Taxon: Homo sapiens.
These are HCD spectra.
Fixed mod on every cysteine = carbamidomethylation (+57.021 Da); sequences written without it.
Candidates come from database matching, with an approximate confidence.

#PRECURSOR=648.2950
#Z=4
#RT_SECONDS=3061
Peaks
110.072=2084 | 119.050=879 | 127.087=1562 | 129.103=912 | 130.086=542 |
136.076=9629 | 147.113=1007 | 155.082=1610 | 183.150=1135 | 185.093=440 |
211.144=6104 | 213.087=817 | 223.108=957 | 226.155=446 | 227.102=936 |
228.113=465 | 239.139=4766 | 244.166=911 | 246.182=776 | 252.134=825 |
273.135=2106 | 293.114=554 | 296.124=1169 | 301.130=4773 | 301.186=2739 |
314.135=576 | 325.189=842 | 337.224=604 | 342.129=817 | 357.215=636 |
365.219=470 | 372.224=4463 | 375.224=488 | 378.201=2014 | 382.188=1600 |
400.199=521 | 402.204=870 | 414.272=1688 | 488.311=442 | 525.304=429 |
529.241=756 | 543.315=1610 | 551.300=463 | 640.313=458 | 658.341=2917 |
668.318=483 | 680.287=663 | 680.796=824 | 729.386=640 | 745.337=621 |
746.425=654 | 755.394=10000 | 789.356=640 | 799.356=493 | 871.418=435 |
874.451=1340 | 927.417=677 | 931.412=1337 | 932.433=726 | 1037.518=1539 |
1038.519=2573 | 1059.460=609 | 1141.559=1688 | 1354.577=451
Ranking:
- HYVEWRPM[Oxidation]DEPESYPDEIGPK - very strong, 99%
Modified residues: oxidation on M8
Monoisotopic mass: 2589.1482 Da
Error: +1.0 ppm
Share of listed intensity explained: 57%
From protein: Procollagen galactosyltransferase 2 (COLGALT2, Q8IYK4)
Protein's organism: Homo sapiens
Measured neutral mass: 2589.151 Da
Residues whose order the peaks leave open: H1-Y2, W5-R6, P7-Y14
Peak labels: 147.113 is y1, 244.166 is y2, 301.186 is y3, 414.272 is y4, 543.315 is y5, 658.341 is y6, 755.394 is y7, 378.201 is y7^2, 301.130 is b2, 400.199 is b3, 529.241 is b4, 871.418 is b6, 129.103 is y1-H2O, 130.086 is y1-NH3, 226.155 is y2-H2O, 525.304 is y5-H2O, 382.188 is b3-H2O, 273.135 is a2, 127.087 is internal-GP-CO, 155.082 is internal-GP, 185.093 is internal-PD-CO, 213.087 is internal-PD, 227.102 is internal-EP, 296.124 is internal-PES-H2O, 314.135 is internal-PES, 342.129 is internal-DEP, 110.072 is imm(H), 136.076 is imm(Y)